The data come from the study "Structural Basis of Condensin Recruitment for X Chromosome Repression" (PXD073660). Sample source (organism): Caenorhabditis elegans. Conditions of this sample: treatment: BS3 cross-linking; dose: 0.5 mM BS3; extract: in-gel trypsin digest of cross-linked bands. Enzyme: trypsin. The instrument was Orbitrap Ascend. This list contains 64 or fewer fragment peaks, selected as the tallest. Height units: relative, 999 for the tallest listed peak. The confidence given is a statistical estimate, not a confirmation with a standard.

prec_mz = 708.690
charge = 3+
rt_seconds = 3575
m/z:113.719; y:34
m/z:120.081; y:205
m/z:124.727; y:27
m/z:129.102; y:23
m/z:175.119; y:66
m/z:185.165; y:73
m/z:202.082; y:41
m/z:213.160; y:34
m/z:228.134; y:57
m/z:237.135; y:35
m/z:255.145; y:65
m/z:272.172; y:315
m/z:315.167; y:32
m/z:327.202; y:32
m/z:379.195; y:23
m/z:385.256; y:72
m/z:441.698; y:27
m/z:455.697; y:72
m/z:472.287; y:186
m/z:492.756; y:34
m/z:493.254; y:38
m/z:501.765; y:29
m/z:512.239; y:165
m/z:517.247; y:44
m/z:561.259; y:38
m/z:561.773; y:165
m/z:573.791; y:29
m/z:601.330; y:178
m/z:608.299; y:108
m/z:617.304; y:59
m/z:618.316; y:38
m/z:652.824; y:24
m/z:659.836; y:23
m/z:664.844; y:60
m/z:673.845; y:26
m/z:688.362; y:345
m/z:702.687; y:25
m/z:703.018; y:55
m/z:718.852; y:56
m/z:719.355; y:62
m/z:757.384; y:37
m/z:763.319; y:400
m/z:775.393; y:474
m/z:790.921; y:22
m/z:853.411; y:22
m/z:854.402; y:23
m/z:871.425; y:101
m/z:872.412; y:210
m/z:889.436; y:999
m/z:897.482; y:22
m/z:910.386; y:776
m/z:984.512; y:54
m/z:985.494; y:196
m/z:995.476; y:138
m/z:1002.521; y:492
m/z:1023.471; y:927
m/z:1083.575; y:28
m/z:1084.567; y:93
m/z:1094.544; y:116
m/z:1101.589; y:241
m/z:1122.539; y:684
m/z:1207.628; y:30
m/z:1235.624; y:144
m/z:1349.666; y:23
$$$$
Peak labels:
120.08 → imm F
175.12 → y1
185.17 → internal IV-CO
202.08 → internal NS
213.16 → internal IV
228.13 → y4-NH3 2+
255.15 → y2-NH3
272.17 → y2
315.17 → internal LNS
327.20 → internal VLN
379.20 → y7-H2O 2+
385.26 → y3
455.70 → b7 2+
472.29 → y4
492.76 → y9-H2O 2+
493.25 → y9-NH3 2+
501.77 → y9 2+
512.24 → b8 2+
561.26 → b4
561.77 → b9 2+
601.33 → y5
618.32 → b10 2+
688.36 → y6
702.69 → p-H2O 3+
703.02 → p-NH3 3+
718.85 → b12 2+
719.36 → b12 2+ M+1
757.38 → y7-H2O
763.32 → b6
775.39 → y7
871.43 → y8-H2O
872.41 → y8-NH3
889.44 → y8
910.39 → b7
984.51 → y9-H2O
985.49 → y9-NH3
995.48 → a8
1002.52 → y9
1023.47 → b8
1083.58 → y10-H2O
1084.57 → y10-NH3
1094.54 → a9
1101.59 → y10
1122.54 → b9
1207.63 → a10
1235.62 → b10
1349.67 → b11
Leading candidate: RSWMSDFIVLNSSESLPR
How sure: almost certain, 99%
Modified residues: none
Elemental formula: C93H146N26O29S
Calculated monoisotopic mass: 2123.0470 Da
Bonds covered: 13 of 17
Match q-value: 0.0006
Species: Caenorhabditis elegans
Precursor neutral mass: 2123.048 Da